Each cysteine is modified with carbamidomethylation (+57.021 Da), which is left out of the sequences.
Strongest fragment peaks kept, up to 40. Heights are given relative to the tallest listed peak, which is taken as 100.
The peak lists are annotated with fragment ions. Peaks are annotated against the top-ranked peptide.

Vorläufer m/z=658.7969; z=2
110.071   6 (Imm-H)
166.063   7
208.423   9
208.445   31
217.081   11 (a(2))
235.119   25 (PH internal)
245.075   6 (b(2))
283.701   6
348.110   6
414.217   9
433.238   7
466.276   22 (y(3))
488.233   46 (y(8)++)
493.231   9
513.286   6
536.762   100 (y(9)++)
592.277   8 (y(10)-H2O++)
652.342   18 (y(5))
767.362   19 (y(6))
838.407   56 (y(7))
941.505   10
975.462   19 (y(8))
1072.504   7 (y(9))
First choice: DEPHADADKYR, 0.99
PTMs: none
Chemical formula: C55H81N17O21
Calculated monoisotopic mass: 1315.5793 Da
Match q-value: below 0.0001
Precursor neutral mass: 1315.579 Da
Stretches of unproven order: D1-E2, A7-D8, K9-R11

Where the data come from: Biological source: Amycolatopsis mediterranei S699. The sample: material: cells. The proteins were cleaved with trypsin. MS/MS acquired on Q Exactive.